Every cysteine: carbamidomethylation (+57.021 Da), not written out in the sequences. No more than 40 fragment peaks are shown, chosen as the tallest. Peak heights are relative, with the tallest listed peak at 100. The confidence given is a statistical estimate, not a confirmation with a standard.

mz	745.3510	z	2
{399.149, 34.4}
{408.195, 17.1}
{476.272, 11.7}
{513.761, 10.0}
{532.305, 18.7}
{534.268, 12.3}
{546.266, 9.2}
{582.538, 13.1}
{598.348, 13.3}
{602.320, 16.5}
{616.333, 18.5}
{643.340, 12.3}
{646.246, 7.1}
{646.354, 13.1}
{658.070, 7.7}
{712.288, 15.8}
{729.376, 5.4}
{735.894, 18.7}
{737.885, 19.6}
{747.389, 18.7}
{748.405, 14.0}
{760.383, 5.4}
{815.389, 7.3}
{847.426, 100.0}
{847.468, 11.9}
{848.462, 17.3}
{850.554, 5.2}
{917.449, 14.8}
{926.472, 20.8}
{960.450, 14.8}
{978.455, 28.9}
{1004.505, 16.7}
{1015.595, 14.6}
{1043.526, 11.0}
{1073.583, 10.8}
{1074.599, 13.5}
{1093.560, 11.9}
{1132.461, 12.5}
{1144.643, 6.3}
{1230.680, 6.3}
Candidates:
1) [Gln->pyro-Glu]-QSEAIMSASNELAR | fairly high
Modified residues: cyclisation to pyroglutamate on the N-terminus; Elemental formula: C60H100N18O24S; Calculated monoisotopic mass: 1488.6879 Da; Precursor error: -0.3 ppm; Share of listed intensity explained: 35%; Cleavages seen: 5 of 13; Residues the ladder does not order: Q1-A4, A8-S9, N10-R14
Ion assignments: 602.320 (y_5), 760.383 (y_7 +AS), 847.426 (y_8 +S), 978.455 (y_9 +M), 546.266 (y_10^2+ +I), 399.149 (b_4), 960.450 (y_9-18), 712.288 (b_7-18)

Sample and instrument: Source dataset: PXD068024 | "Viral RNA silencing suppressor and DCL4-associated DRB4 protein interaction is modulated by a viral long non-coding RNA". This sample is of Nicotiana benthamiana origin. Proteolytic enzyme: trypsin.